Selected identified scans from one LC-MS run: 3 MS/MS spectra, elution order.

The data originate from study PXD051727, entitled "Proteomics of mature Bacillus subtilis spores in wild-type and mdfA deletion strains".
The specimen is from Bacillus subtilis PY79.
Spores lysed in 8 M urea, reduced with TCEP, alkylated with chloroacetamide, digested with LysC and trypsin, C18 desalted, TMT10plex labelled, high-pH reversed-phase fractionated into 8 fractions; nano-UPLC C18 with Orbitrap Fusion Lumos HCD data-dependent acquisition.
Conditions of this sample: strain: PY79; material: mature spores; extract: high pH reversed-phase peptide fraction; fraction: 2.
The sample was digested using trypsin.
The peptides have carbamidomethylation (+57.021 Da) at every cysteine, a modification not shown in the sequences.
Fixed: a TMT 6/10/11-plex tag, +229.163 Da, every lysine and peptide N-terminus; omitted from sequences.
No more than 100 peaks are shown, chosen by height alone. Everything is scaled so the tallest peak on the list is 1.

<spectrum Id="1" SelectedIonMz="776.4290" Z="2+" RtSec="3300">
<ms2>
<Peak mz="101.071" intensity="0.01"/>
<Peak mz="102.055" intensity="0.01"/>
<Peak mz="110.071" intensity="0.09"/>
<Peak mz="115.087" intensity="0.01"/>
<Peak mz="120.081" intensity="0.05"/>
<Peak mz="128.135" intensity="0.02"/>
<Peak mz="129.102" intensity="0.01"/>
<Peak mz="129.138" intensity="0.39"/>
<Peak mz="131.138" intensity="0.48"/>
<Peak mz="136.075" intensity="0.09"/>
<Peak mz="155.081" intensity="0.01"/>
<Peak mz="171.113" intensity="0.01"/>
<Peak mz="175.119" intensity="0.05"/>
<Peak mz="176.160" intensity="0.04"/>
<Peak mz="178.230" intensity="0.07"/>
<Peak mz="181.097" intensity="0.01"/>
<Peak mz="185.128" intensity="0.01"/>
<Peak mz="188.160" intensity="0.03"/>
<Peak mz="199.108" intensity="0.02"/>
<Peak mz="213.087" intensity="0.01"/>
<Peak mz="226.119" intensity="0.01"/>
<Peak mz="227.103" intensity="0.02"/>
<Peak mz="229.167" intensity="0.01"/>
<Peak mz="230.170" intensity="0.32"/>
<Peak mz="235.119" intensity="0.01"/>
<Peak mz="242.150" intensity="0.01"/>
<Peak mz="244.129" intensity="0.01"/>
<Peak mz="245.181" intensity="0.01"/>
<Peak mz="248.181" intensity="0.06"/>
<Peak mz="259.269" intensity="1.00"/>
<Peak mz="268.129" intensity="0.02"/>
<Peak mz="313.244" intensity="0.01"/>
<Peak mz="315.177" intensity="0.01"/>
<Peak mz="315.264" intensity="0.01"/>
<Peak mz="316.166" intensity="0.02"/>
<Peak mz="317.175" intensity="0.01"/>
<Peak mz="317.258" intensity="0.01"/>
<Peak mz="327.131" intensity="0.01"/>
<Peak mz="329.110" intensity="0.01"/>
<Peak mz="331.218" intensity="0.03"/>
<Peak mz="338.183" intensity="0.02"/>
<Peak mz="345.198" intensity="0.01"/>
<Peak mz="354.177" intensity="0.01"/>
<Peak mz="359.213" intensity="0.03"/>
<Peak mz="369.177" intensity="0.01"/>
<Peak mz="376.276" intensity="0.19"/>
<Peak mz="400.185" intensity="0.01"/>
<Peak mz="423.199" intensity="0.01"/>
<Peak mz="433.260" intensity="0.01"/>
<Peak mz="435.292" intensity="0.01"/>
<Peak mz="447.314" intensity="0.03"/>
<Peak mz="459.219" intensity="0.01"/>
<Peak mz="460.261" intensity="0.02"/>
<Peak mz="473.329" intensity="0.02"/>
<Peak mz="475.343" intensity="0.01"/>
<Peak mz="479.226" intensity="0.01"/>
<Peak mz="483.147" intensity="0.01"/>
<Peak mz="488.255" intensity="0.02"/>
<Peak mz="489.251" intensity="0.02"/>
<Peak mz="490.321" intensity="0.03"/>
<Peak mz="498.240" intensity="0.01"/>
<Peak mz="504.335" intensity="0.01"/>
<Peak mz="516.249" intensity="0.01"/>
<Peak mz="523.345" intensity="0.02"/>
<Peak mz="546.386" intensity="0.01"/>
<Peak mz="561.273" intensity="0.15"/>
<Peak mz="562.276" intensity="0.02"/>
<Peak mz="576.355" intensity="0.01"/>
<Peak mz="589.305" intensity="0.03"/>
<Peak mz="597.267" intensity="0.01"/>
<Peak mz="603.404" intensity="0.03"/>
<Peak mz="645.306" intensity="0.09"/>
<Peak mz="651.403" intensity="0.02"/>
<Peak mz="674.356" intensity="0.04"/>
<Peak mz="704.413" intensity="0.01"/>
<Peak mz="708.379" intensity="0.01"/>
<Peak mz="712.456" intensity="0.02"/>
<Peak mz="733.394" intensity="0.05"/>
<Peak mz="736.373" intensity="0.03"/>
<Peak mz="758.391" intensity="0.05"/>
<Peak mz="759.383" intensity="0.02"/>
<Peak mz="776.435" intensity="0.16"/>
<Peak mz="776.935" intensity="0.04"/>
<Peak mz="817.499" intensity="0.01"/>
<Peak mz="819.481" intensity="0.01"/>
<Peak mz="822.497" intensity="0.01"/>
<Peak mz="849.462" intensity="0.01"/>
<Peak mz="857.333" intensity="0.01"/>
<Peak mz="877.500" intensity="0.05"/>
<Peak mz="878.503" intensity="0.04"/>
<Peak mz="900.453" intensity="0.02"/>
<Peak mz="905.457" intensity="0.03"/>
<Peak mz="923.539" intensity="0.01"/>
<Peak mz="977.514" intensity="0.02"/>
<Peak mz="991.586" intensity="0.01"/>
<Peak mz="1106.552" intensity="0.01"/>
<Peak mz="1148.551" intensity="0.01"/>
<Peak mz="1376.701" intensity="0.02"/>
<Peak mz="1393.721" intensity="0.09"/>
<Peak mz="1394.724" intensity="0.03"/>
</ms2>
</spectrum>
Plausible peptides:
* ESDLPEFQK via the M+1 peak (prob. 99%)
PTMs: only the fixed ones
Calculated mass: 1549.8394 Da
Source protein: Uncharacterized protein YrkN (yrkN, P54441)
Protein's organism: Bacillus subtilis
Order not shown by the fragments: S2-D3, P5-E6
Peak assignments: {"131.14": "reporter", "129.14": "reporter", "230.17": "tag ion", "376.28": "y1+", "561.27": "b3+", "120.08": "Imm-F", "877.50": "y5+", "674.36": "b4+", "878.50": "y5+ iso1", "331.22": "a1+", "359.21": "b1+", "651.40": "y3+", "900.45": "b6+", "128.14": "reporter", "562.28": "b3+ iso1", "504.34": "y2+", "101.07": "Imm-Q", "102.06": "Imm-E"}

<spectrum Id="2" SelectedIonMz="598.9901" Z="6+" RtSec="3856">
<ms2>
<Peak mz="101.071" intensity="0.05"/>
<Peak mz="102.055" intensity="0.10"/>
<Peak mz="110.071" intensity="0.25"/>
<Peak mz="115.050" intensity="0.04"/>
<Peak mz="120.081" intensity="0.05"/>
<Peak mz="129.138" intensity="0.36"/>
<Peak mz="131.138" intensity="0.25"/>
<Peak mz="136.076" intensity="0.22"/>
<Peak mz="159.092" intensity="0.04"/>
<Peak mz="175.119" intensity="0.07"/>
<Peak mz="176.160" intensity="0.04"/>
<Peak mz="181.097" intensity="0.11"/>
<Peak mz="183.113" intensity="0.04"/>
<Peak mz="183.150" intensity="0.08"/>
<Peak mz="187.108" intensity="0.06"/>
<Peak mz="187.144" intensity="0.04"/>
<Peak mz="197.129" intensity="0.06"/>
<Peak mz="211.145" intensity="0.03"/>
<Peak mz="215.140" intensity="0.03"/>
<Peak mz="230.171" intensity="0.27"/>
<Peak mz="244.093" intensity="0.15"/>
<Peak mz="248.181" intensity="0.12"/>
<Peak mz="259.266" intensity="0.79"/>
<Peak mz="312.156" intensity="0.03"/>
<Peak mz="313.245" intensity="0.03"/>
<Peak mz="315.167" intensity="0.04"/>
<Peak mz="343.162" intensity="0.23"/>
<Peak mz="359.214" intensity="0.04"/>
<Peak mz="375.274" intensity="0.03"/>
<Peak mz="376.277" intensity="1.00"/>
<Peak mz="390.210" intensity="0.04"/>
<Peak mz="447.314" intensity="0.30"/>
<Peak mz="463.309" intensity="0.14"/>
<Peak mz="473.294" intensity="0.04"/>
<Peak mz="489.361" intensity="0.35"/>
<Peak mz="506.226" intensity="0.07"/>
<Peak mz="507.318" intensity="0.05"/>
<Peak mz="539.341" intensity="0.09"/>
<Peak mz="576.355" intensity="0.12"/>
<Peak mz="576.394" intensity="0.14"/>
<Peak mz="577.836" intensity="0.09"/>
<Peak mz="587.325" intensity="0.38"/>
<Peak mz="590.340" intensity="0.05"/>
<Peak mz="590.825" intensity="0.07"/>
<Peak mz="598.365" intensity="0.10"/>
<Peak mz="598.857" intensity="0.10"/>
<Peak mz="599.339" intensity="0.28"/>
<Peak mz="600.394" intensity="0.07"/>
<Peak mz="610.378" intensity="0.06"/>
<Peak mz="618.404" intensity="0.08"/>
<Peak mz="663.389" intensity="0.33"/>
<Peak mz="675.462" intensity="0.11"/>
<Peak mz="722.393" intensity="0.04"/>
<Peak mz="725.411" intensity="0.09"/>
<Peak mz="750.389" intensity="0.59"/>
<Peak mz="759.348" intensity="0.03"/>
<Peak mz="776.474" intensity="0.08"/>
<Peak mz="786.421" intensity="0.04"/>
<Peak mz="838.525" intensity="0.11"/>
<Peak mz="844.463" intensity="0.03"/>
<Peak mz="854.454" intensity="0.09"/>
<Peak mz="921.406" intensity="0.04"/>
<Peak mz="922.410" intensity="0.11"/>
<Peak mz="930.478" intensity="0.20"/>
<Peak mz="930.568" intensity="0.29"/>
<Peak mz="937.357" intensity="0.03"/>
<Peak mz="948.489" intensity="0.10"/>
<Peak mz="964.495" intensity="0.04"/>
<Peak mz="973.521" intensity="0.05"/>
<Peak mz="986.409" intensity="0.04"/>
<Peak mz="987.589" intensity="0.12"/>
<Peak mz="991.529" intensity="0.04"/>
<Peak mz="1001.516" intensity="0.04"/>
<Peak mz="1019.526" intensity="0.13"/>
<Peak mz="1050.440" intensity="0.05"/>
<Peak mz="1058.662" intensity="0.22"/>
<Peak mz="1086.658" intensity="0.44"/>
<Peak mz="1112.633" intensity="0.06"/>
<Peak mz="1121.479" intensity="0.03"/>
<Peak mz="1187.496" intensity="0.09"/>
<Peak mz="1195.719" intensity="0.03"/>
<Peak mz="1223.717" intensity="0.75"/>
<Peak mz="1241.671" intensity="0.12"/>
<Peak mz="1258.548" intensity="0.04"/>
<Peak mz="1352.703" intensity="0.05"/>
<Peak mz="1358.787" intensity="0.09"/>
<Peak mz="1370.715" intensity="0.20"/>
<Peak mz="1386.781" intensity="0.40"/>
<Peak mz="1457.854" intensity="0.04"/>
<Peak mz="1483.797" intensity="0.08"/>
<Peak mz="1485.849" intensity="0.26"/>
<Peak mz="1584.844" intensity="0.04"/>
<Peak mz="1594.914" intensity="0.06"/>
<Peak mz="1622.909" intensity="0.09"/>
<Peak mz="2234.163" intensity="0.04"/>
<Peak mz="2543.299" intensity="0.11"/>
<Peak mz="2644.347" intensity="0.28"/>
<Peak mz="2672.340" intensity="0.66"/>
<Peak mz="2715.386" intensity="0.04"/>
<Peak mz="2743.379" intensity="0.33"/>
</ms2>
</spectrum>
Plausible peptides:
* EKVDGVHYVHLDEDRYEEAVGAELK via the M+1 peak (prob. 99%)
PTMs: only the fixed ones
Calculated mass: 3586.8876 Da
Source protein: Spore coat protein SA (cotSA, P46915)
Protein's organism: Bacillus subtilis
Order not shown by the fragments: K2-D4, L11-E17, V20-A22
Peak assignments: {"376.28": "y1+", "1223.72": "b7+", "2672.34": "b18+", "1086.66": "b6+", "1386.78": "b8+", "129.14": "reporter", "489.36": "y2+", "2743.38": "b19+", "930.57": "b4+", "2644.35": "a18+", "230.17": "tag ion", "1485.85": "b9+", "131.14": "reporter", "110.07": "Imm-H", "1058.66": "a6+", "136.08": "Imm-Y", "987.59": "b5+", "2543.30": "b17+", "102.06": "Imm-E", "1622.91": "b10+", "1358.79": "a8+", "618.40": "y3+", "600.39": "y3-H2O+", "1594.91": "a10+", "2715.39": "a19+", "2234.16": "b15-NH3+", "359.21": "b1+", "1457.85": "a9+", "1195.72": "a7+"}

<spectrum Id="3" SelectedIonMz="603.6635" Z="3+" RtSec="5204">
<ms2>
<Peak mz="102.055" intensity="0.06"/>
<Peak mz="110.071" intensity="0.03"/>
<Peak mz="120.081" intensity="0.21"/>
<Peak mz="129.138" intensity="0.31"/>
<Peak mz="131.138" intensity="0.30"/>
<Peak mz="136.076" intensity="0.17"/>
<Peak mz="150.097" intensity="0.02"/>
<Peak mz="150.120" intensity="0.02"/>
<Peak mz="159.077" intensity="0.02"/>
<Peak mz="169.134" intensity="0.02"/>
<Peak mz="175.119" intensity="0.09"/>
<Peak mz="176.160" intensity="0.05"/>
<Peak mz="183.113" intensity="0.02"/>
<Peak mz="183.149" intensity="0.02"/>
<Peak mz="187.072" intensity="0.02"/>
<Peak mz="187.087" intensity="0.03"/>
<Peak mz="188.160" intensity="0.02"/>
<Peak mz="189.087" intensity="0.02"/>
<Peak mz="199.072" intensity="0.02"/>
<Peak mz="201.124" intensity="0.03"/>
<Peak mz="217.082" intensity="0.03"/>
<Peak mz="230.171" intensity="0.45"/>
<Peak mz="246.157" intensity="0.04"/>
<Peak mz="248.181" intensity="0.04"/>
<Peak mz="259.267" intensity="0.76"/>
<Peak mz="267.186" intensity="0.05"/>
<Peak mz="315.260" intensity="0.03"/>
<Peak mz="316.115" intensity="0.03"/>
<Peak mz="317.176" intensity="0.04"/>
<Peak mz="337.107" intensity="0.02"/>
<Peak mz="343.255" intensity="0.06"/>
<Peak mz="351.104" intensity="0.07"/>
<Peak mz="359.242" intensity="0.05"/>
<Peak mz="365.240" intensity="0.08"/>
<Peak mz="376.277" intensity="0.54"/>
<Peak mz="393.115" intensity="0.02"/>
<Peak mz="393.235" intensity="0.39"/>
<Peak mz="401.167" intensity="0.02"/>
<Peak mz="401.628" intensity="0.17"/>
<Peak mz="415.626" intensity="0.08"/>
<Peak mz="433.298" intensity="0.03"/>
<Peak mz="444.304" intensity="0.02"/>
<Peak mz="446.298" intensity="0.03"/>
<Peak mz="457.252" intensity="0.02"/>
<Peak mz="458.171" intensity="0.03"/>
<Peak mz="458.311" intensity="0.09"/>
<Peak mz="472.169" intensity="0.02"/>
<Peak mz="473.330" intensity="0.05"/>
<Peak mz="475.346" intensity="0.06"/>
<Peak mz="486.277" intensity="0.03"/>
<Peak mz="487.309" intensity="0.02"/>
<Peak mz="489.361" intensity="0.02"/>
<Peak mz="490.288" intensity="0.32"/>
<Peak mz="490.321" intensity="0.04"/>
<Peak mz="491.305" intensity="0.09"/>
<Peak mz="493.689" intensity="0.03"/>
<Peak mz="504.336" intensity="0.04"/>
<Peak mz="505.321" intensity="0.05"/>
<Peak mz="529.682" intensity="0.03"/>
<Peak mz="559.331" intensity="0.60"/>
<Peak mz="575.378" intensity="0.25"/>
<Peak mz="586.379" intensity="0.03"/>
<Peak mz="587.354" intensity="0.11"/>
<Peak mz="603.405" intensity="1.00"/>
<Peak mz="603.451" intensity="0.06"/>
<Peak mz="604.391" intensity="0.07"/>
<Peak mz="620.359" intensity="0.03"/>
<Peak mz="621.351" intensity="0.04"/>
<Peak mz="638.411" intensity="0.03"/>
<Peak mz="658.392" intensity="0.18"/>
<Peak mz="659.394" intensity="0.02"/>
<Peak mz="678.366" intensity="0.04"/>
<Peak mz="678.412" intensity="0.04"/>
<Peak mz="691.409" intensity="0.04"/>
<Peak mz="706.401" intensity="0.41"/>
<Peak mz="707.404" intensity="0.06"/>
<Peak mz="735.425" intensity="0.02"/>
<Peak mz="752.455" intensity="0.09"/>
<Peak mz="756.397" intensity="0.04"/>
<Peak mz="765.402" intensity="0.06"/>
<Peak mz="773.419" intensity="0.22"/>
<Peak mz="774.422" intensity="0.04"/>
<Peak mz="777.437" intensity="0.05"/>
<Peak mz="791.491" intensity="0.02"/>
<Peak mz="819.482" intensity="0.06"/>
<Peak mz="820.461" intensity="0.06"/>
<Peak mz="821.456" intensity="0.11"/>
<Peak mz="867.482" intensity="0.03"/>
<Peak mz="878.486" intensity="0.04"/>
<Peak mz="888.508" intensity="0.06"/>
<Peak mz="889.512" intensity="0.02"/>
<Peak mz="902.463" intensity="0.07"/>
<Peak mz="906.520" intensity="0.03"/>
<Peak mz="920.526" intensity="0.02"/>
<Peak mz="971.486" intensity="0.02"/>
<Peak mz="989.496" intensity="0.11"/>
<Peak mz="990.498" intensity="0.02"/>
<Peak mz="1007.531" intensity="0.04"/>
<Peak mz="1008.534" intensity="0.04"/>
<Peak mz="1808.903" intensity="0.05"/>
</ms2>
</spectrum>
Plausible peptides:
* ITDFLSEN[+0.9840]AEVIAR via the M+1 peak (prob. 90%)
PTMs: deamidation on N8
Calculated mass: 1806.9566 Da
Source protein: Adenylosuccinate synthetase (purA, P29726)
Protein's organism: Bacillus subtilis
Order not shown by the fragments: none
Peak assignments: {"559.33": "b3+", "230.17": "tag ion", "706.40": "b4+", "129.14": "reporter", "131.14": "reporter", "773.42": "y7+", "120.08": "Imm-F", "658.39": "y6+", "989.50": "y9+", "587.35": "y5+", "175.12": "y1+", "458.31": "y4+", "902.46": "y8+", "102.06": "Imm-E", "343.26": "b1+", "819.48": "b5+", "888.51": "b6-H2O+", "707.40": "b4+ iso1", "359.24": "y3+", "774.42": "y7+ iso1", "246.16": "y2+", "756.40": "y7-NH3+", "316.12": "internal EN[+0.9840]A", "906.52": "b6+", "315.26": "a1+", "889.51": "b6-H2O+ iso1", "791.49": "a5+", "971.49": "y9-H2O+", "444.30": "b2+", "659.39": "y6+ iso1", "990.50": "y9+ iso1"}